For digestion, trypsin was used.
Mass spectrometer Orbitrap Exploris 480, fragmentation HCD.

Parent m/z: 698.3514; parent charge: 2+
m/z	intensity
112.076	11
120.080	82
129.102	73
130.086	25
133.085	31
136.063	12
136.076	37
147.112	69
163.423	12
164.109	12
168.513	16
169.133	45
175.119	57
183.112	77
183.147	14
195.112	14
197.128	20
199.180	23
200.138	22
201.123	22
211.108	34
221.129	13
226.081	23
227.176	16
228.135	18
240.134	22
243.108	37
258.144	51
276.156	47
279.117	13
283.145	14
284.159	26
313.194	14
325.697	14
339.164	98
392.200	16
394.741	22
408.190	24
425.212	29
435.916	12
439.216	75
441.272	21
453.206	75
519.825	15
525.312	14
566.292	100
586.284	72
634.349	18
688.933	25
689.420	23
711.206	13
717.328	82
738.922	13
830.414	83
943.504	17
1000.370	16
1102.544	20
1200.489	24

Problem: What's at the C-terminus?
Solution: Lysine, written K.

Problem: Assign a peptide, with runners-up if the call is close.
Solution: [Gln->pyro-Glu]-QVQNLLMFYEK
Reliability: 99%

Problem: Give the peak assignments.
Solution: imm(F) at 120.080 | y1-H2O at 129.102 | y1-NH3 at 130.086 | imm(Y) at 136.076 | y1 at 147.112 | a2 at 183.112 | int LL-CO at 199.180 | int VQ-CO at 200.138 | b2 at 211.108 | int LL at 227.176 | int VQ at 228.135 | int QN at 243.108 | y2-H2O at 258.144 | y2 at 276.156 | int MF at 279.117 | b3 at 339.164 | int LMF at 392.200 | a4 at 425.212 | y3 at 439.216 | b4 at 453.206 | b5 at 566.292 | y4 at 586.284 | y5 at 717.328 | y6 at 830.414 | y7 at 943.504 | b9-H2O at 1102.544

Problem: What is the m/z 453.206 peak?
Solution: The peak at m/z 453.206 is the ion b4, which here means the first 4 residues (QVQN), charge 1+.